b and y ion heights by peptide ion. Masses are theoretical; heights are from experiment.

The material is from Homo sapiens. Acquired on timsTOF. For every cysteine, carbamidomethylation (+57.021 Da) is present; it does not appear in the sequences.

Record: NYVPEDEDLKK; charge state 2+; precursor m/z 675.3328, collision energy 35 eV
278.114:34.55 "b2"
377.182:41.24 "b3"
474.235:39.18 "b4"
503.319:34.55 "y4"
632.361:15.47 "y5"
747.388:24.74 "y6"
962.374:19.59 "b8"
973.484:100.00 "y8"
1072.552:6.19 "y9"
1235.615:14.43 "y10"

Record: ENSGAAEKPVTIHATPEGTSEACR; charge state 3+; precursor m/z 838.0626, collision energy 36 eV
659.263:54.93 "b7"
667.839:32.96 "b13^2"
703.357:100.00 "b14^2"
753.881:56.05 "b15^2"
787.358:34.06 "b8"
1006.426:69.24 "y9"
1135.047:68.12 "y22^2"
1178.511:50.54 "y11"

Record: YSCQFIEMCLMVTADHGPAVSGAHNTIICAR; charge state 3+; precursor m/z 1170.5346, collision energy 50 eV
519.271:87.50 "y4"
539.192:61.62 "b4"
686.260:58.94 "b5"
733.403:10.71 "y6"
762.391:100.00 "y15^2"
799.344:31.25 "b6"
847.445:22.33 "y7"
928.387:37.50 "b7"
974.476:38.40 "y19^2"
1024.010:26.78 "y20^2"
1089.531:70.56 "y21^2"
1291.608:35.72 "y24^2"
1356.130:22.33 "y25^2"
1412.672:41.06 "y26^2"
1486.206:55.37 "y27^2"

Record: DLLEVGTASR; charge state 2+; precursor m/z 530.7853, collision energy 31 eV
229.118:30.42 "b2"
342.202:38.33 "b3"
491.257:69.19 "y5"
570.313:17.92 "b5"
590.326:55.81 "y6"
719.368:100.00 "y7"
832.452:35.84 "y8"

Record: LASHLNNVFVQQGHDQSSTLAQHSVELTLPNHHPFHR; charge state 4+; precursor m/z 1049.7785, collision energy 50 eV
409.219:18.75 "b4"
521.260:100.00 "y8^2"
522.303:39.84 "b5"
556.299:56.25 "y4"
693.358:51.56 "y5"
750.389:55.47 "b7"
830.417:70.31 "y6"
1032.498:28.12 "b19^2"
1041.513:57.03 "y8"
1326.157:50.00 "y23^2"

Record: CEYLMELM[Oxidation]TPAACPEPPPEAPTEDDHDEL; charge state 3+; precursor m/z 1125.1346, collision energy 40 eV
453.144:100.00 "b3"
571.236:40.43 "y10^2"
628.257:60.99 "y5"
697.268:20.57 "b5"
781.336:46.09 "y14^2"
826.311:26.95 "b6"
894.384:79.44 "y16^2"
939.395:6.38 "b7"
974.399:79.44 "y17^2"
1009.918:39.72 "y18^2"
1070.427:43.97 "y9"
1093.963:92.19 "y20^2"
1141.464:15.60 "y10"
1144.487:93.60 "y21^2"
1218.004:52.49 "y22^2"
1367.560:27.66 "y12"

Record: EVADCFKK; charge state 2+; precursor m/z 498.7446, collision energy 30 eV
422.276:32.45 "y3"
575.213:34.03 "b5"
582.307:22.34 "y4"
697.334:39.89 "y5"
722.281:16.49 "b6"
768.371:100.00 "y6"
867.439:30.86 "y7"

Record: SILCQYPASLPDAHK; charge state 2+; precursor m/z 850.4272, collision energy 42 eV
284.172:10.81 "y2"
355.209:47.02 "y3"
474.238:100.00 "b4"
567.289:29.20 "y5"
602.297:52.44 "b5"
680.373:43.24 "y6"
765.360:17.83 "b6"
767.405:28.64 "y7"
838.442:24.87 "y8"
935.495:42.16 "y9"
1020.482:22.71 "b9"
1098.558:35.67 "y10"
1133.566:50.29 "b10"
1226.616:21.08 "y11"
1386.647:15.14 "y12"

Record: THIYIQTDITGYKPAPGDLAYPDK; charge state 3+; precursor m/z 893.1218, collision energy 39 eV
239.114:64.84 "b2"
352.198:39.99 "b3"
359.193:38.79 "y3"
522.256:13.94 "y4"
572.288:31.52 "y11^2"
628.345:74.56 "b5"
703.851:46.07 "b12^2"
706.377:44.85 "y6"
853.443:52.73 "y16^2"
961.481:73.93 "y18^2"
972.479:31.52 "b8"
975.478:19.40 "y9"
986.494:44.24 "b18^2"
1025.510:41.21 "y19^2"
1078.555:58.20 "b20^2"
1082.052:24.24 "y20^2"
1085.563:24.85 "b9"
1143.568:25.46 "y11"
1163.584:53.96 "y21^2"
1220.126:100.00 "y22^2"
1406.695:52.10 "b12"